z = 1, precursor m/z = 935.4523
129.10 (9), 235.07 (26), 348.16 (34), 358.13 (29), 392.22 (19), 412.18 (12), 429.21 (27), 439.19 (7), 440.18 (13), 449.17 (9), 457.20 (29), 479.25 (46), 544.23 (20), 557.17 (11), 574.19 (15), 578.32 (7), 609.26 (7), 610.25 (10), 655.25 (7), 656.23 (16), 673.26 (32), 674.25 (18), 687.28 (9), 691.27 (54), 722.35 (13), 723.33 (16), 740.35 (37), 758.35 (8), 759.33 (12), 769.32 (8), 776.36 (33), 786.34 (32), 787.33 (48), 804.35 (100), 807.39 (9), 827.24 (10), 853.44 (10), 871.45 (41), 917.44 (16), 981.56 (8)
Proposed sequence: GANDVSM[+15.9949]IL, firm, 99%
PTMs: oxidation on M7
Formula: C38H66N10O15S
Explained intensity: 79%
Bond coverage: 6 of 8
Neutral mass: 934.445 Da
Ion assignments:
internal-SM[+15.9949] 235.07
internal-SM[+15.9949]I 348.16
b4 358.13
y3 392.22
a5 429.21
b5-H2O 439.19
b5-NH3 440.18
internal-DVSM[+15.9949] 449.17
b5 457.20
y4 479.25
b6 544.23
y5 578.32
b7-H2O 673.26
b7-NH3 674.25
b7 691.27
b8-CH4SO 740.35
a8 776.36
b8-H2O 786.34
b8-NH3 787.33
b8 804.35
y7 807.39
precursor-CH4SO 871.45
precursor-H2O 917.44

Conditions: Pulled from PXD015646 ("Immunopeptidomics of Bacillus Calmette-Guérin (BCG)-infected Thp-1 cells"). Sample conditions: organism: Homo sapiens infected with Mycobacterium bovis BCG; strain: THP-1; material: macrophage-like cells (PMA-differentiated); treatment: infection with BCG-GFP; extract: HLA class I-bound peptides (W6/32 immunoprecipitation); fraction: pooled even HPLC fractions. No digest: the peptides were measured without adding a protease. Instrument | Orbitrap Fusion Lumos.